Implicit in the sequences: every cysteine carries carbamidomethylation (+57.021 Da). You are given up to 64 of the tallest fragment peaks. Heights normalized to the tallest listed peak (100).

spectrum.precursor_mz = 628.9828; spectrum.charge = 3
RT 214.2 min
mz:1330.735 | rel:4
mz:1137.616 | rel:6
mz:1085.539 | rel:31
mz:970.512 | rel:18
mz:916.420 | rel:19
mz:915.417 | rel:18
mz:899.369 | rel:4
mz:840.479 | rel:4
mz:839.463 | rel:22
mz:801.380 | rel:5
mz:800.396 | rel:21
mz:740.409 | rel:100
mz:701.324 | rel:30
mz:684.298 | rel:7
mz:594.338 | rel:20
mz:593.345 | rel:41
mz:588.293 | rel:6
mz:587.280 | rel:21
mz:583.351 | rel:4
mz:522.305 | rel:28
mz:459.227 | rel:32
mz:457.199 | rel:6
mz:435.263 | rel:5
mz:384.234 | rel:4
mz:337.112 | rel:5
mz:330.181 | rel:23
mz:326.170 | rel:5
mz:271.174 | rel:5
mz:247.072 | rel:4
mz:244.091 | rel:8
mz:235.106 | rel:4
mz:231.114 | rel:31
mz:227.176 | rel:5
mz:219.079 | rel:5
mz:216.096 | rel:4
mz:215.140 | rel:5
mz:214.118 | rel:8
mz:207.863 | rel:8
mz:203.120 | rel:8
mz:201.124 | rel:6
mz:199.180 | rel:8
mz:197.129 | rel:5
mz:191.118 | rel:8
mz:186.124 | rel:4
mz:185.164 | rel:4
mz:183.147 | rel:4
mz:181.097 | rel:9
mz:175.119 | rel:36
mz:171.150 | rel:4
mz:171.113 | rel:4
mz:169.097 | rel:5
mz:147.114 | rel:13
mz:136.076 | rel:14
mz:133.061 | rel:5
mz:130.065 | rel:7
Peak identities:
175.119 → y1
186.124 → NV-CO internal
203.120 → a2
214.118 → NV internal
219.079 → DM-CO internal
231.114 → b2
235.106 → SF internal
247.072 → DM internal
271.174 → y2-NH3
330.181 → b3
435.263 → y3
459.227 → b4
522.305 → y4
587.280 → b5
593.345 → y5
684.298 → b6-NH3
701.324 → b6
740.409 → y6
800.396 → b7
839.463 → y7
915.417 → b8
916.420 → b8 iso1
970.512 → y8
1085.539 → y9
Call: (+26)-FGVEQNVDMVFASFIR
Certainty: 0.90
Precursor error: +1.4 ppm | Intensity explained: 73% | Cleavages seen: 13 of 15 | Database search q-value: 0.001 | Precursor neutral mass: 1883.927 Da | Order not fixed by the main ion series: F1-G2, F14-I15

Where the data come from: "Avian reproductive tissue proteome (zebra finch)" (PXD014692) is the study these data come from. The sample was sourced from Taeniopygia guttata. Sample conditions: run type: fraction series; extract: RIPA buffer protein extract, SDS-PAGE in-gel tryptic digest. Digestion protease: trypsin. Which instrument and fragmentation? Q Exactive and HCD.